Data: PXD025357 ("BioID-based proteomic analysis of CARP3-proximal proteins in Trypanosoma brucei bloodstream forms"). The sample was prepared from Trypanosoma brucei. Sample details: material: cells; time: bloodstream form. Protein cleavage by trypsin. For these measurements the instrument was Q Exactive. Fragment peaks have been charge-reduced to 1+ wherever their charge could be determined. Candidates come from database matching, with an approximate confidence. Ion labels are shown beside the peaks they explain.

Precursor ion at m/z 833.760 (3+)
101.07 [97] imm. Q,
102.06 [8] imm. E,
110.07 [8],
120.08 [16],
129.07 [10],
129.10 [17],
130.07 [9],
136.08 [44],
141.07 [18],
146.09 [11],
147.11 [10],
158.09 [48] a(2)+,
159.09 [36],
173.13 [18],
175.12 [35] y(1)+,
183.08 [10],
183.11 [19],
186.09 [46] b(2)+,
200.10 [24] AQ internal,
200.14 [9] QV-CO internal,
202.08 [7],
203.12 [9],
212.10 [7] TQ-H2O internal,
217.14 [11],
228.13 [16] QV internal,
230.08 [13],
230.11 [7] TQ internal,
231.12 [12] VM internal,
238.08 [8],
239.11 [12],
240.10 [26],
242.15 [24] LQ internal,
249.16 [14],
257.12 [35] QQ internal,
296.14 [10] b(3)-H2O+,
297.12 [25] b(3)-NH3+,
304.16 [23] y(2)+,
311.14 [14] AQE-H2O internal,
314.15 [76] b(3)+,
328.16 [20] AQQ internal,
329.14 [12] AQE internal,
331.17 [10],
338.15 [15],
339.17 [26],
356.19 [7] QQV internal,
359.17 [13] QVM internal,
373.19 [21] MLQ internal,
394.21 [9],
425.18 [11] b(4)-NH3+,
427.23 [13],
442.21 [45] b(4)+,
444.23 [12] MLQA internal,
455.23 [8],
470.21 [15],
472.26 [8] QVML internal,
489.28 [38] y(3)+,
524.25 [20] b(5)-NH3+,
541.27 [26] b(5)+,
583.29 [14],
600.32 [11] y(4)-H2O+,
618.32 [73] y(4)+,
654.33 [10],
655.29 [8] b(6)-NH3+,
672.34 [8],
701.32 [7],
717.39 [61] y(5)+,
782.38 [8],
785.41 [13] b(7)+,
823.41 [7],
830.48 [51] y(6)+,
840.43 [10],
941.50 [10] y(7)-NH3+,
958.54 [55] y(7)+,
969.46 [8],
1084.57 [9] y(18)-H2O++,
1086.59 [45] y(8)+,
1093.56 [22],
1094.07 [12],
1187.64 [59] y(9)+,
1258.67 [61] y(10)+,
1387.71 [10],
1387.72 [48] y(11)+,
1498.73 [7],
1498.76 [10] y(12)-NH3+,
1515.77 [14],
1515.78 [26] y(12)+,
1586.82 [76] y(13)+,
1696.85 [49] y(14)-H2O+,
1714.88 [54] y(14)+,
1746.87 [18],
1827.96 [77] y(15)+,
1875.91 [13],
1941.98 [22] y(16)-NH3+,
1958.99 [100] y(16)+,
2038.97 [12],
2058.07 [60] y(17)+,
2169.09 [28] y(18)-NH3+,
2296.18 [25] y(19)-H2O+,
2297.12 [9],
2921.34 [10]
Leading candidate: NAQQVMLQAQEATQQLVEK[Carbamidomethyl]ER
Match confidence: 0.90
Alternative assignments: none found
Calculated mass: 2498.2547 Da
Cleavages seen: 19 of 20
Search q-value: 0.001
Source protein: Kinesin-like protein (Tb10.61.1750, Q388B7)
Species: Trypanosoma brucei
Precursor neutral mass: 2498.258 Da
Residues the ladder does not order: N1-A2